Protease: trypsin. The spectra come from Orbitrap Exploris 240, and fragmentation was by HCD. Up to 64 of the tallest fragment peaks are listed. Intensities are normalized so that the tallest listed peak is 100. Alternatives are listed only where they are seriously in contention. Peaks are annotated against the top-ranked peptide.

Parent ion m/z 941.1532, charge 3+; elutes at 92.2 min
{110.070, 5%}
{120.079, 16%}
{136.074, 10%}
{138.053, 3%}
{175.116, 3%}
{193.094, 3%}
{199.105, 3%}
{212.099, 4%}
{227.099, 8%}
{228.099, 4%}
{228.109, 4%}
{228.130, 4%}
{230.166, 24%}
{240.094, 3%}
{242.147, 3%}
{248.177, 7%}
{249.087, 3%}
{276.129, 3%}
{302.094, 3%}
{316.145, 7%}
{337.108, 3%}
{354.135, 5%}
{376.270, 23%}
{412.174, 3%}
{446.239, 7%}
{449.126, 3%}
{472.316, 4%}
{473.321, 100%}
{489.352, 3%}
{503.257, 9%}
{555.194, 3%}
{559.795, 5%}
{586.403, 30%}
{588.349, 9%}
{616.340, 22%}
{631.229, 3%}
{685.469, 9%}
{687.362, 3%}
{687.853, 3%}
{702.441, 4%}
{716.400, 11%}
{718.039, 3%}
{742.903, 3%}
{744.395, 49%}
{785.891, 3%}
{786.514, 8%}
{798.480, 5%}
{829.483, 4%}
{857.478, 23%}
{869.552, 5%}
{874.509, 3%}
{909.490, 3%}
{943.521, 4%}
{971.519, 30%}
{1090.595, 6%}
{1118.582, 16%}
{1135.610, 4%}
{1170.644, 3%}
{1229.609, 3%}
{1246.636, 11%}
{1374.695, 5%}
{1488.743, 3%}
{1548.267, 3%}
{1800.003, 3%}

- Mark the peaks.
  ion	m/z
y1 +K[TMT6plex]	376.270
y2 +P	473.321
y3 +L	586.403
y4 +V	685.469
y5 +T	786.514
b2 +[TMT6plex]-SE	446.239
b3 +G	503.257
b4 +L	616.340
b5 +Q	744.395
b6 +L	857.478
b7 +N	971.519
b8 +F	1118.582
b9 +Q	1246.636
b10 +Q	1374.695
b11 +N	1488.743
y6-CH4SO	869.552
y9-CH4SO	1170.644
b9-NH3	1229.609
a4	588.349
a5	716.400
a6	829.483
a7	943.521
a8	1090.595
int. LN	228.130
int. LQ	242.147
int. M[Oxidation]T	249.087
int. FQ	276.129
int. DDA	302.094
int. DDAM[Oxidation]	449.126
F immonium	120.079
whole tag	230.166

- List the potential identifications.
  [TMT6plex]-SEGLQLNFQQNVDDAM[Oxidation]TVLPK[TMT6plex] (0.99)